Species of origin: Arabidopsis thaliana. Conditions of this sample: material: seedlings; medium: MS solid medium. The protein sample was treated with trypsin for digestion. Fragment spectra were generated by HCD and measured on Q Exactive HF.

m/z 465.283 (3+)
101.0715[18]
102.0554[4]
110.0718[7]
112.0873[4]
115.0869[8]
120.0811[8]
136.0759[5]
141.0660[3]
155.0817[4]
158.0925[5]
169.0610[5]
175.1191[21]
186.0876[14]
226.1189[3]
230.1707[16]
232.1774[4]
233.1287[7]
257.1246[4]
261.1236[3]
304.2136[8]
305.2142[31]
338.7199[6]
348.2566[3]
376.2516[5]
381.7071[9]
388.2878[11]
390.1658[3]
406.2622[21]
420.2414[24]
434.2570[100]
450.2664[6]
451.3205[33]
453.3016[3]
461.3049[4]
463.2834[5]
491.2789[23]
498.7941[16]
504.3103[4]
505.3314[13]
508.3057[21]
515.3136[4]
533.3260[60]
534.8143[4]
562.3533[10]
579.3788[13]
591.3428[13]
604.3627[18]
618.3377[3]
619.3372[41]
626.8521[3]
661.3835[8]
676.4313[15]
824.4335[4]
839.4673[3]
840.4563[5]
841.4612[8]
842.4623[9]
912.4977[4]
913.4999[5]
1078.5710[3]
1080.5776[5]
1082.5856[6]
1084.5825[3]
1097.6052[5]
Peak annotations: 451.3205 is y1+, 579.3788 is y2+, 676.4313 is y3+, 338.7199 is y3++, 420.2414 is b1+, 491.2789 is b2+, 619.3372 is b3+, 562.3533 is y2-NH3+, 463.2834 is a2+, 591.3428 is a3+, 101.0715 is Q immonium, 305.2142 is tag ion
Shortlist:
1. (+304.21)-DAQVPQK(+304.21), probability 98%
Monoisotopic mass: 1392.8222 Da
Cleavages seen: 6 of 6
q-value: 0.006
Precursor neutral mass: 1392.827 Da